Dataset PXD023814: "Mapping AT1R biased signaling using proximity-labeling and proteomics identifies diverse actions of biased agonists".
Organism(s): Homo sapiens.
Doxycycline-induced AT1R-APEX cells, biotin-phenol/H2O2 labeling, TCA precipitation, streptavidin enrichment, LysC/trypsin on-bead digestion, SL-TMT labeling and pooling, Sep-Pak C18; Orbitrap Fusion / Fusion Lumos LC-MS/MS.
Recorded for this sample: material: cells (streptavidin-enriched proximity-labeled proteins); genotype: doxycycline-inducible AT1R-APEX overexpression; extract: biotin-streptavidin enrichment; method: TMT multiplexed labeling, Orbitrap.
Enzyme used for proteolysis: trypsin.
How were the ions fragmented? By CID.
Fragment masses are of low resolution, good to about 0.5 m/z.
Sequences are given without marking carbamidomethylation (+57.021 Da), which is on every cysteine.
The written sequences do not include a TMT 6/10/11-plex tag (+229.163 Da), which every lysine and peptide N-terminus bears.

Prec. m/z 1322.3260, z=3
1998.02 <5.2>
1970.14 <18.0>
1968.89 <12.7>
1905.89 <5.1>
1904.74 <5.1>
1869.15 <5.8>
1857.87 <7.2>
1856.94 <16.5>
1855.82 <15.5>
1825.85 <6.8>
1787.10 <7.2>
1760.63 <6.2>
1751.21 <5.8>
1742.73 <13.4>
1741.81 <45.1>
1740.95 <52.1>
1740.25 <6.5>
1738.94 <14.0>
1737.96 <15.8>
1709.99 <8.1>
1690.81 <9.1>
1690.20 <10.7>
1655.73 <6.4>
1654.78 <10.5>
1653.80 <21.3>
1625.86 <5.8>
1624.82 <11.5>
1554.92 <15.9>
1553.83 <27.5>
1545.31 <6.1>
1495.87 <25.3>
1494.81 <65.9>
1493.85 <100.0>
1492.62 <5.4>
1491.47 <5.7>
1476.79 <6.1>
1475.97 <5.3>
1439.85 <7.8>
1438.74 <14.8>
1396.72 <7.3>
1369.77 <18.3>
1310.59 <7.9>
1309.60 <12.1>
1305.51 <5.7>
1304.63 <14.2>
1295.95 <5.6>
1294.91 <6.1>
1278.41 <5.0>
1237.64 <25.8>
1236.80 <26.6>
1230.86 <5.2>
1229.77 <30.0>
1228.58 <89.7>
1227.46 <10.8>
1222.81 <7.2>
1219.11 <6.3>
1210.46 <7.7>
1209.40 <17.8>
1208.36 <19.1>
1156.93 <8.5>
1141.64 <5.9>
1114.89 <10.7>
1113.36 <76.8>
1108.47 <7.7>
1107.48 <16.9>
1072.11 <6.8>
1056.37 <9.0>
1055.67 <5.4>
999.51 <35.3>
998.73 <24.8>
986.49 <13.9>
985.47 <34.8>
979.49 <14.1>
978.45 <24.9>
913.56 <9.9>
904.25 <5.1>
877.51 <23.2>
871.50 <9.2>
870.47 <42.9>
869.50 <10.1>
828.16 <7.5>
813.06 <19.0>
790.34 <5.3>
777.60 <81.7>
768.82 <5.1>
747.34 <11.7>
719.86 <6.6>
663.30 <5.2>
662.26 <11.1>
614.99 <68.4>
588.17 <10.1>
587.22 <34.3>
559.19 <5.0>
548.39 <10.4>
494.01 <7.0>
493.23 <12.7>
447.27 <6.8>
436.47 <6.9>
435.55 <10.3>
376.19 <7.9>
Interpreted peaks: {"376.19": "y1 +K", "447.27": "y2 +A", "548.39": "y3 +T", "662.26": "y4 +N", "790.34": "y5 +Q", "877.51": "y6 +S", "978.45": "y7 +T", "1107.48": "y8 +E", "1208.36": "y9 +T", "1309.60": "y10 +T", "1396.72": "y11 +S", "1493.85": "y12 +P", "747.34": "y12(2+)", "1653.80": "y13 +C", "1740.95": "y14 +S", "1855.82": "y15 +D", "1968.89": "y16 +L", "1114.89": "y19(2+) +SGD", "1690.20": "y30(2+)", "587.22": "b1 +K", "870.47": "b4 +PAD", "985.47": "b5 +D", "493.23": "b5(2+)", "1228.58": "b7 +QD", "614.99": "b7(2+)", "1438.74": "b9 +PI", "719.86": "b9(2+)", "1553.83": "b10 +D", "777.60": "b10(2+)", "1624.82": "b11 +A", "813.06": "b11(2+)", "1737.96": "b12 +L", "869.50": "b12(2+)", "999.51": "b15(2+) +SGD", "1055.67": "b16(2+) +L", "1156.93": "b18(2+) +DS", "1236.80": "b19(2+) +C", "1476.79": "y12-NH3", "1227.46": "b19-H2O(2+)", "1113.36": "b17(2+) or b6", "588.17": "b1 iso1", "871.50": "b4 iso1", "979.49": "y7 iso1", "986.49": "b5 iso1", "1108.47": "y8 iso1", "1209.40": "y9 iso1", "1229.77": "b7 iso1", "1310.59": "y10 iso1", "1439.85": "b9 iso1", "1494.81": "y12 iso1", "1554.92": "b10 iso1", "1625.86": "b11 iso1", "1654.78": "y13 iso1", "1738.94": "b12 iso1", "1741.81": "y14 iso1", "1856.94": "y15 iso1"}
Putative IDs:
1) KPADDQDPIDALSGDLDSCPSTTETSQNTAK (99%)
Monoisotopic mass: 3963.9464 Da
Precursor error: +2.5 ppm
Explained intensity: 78%
Backbone bonds with an ion: 24 of 30
Organism: Homo sapiens
Measured neutral mass: 3963.956 Da
Order taken from the database: P2-D4, Q6-D7, P8-I9, S13-D15